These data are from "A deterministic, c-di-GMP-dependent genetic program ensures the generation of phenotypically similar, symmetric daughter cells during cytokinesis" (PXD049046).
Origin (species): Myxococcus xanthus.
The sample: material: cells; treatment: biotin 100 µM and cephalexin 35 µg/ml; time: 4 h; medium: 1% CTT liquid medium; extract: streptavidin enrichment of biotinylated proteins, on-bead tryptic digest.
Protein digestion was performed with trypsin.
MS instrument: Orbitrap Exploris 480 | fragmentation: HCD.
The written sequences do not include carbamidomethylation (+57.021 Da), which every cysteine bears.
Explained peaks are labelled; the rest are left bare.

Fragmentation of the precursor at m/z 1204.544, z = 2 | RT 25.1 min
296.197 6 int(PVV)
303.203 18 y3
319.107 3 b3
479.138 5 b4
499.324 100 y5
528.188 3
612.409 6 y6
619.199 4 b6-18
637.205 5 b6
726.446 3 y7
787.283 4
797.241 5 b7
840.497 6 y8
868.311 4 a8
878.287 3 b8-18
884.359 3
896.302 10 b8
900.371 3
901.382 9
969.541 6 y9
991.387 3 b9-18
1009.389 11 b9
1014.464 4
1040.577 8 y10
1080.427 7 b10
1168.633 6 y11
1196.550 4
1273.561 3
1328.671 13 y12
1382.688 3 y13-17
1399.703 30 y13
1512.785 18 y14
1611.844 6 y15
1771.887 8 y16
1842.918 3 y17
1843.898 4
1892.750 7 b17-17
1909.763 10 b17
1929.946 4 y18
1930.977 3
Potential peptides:
#1 CTGCSACVIACQAENNIPVVGK [99%]
Formula: C96H162N30O34S4; Theoretical neutral mass: 2407.0753 Da; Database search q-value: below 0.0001; Order taken from the database: C1-G3, P18-V19, V20-K22